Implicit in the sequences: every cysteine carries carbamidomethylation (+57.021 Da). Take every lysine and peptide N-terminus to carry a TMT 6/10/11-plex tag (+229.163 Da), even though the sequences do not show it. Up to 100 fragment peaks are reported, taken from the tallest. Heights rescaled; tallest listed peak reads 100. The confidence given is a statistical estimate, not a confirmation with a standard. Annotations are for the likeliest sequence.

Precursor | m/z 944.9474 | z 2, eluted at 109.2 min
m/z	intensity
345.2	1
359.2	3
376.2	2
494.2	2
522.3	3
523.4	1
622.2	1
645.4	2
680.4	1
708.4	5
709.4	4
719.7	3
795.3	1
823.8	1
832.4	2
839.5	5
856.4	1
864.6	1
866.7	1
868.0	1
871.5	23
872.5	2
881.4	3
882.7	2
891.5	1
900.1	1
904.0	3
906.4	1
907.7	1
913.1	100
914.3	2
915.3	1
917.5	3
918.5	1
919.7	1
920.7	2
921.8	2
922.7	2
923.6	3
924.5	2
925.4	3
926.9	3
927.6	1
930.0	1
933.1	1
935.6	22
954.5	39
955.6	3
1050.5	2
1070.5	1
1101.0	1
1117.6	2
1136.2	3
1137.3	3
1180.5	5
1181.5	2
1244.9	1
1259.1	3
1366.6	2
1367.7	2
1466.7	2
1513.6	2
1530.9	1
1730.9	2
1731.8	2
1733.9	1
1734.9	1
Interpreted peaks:
709.4  y4
935.6  y6
1050.5  y7
1367.7  y9
359.2  b1
522.3  b2
708.4  b3
839.5  b4
954.5  b5
1180.5  b7
1366.6  b9
917.5  y6-18
955.6  b5 13C
Best match: EYWMDPEGEM[+15.9949]K - 0.99
Modifications: oxidation on M10
Elemental formula: C78[13C]8H127N15[15N]2O26S2
Calculated mass: 1887.8789 Da
Intensity explained: 32%
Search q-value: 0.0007
Protein: Activated RNA polymerase II transcriptional coactivator p15 (SUB1, P53999)
Protein positions: 87-97
Taxon: Homo sapiens
Order not shown by the fragments: P6-E7, G8-E9, M10-K11

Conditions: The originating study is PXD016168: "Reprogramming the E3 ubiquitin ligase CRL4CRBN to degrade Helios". The sample is from Homo sapiens. Sample conditions: run type: fraction series; strain: Jurkat; material: cells; health: T-cell acute lymphoblastic leukemia cell line; time: 4 hours; tmt channels: vehicle (DMSO) x3, ALV1 1 µM, ALV2 1 µM; fraction: 13. The peptides come from proteins digested with trypsin. Spectra from Orbitrap Fusion Lumos, fragmentation method CID. Fragment m/z values are accurate only to about 0.5.